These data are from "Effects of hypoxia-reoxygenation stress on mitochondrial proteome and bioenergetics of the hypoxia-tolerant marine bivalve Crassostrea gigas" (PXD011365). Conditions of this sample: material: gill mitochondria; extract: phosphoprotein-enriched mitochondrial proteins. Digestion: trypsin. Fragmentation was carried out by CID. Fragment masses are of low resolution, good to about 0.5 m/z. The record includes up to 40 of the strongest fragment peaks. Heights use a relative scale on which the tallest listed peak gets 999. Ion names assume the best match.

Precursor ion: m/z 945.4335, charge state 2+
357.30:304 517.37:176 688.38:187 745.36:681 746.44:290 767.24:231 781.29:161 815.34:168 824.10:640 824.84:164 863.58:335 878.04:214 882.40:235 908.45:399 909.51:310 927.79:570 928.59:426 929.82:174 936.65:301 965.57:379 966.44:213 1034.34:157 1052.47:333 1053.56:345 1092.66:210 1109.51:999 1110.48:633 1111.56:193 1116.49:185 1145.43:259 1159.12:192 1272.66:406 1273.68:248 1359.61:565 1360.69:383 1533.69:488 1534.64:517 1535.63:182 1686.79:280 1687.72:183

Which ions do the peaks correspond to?
b3 357.30, y5 517.37, y7 688.38, y8 745.36, y8 iso1 746.44, y15++ 767.24, b6 781.29, y16++ 824.10, y9 908.45, precursor-H2O++ 936.65, y10 965.57, y10 iso1 966.44, y11 1052.47, y12 1109.51, y12 iso1 1110.48, b10 1145.43, y13 1272.66, y13 iso1 1273.68, y14 1359.61, y14 iso1 1360.69, y15 1533.69, y15 iso1 1534.64, b16 1686.79, b16 iso1 1687.72

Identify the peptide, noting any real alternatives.
NEIC[Propionamide]SYGSGYGGNSLLGK (prob. 90%)

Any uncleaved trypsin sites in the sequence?
No.

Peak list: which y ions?
y5, y7, y8, y9, y10, y11, y12, y13, y14, y15 and y16.

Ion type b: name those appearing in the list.
b3, b6, b10 and b16.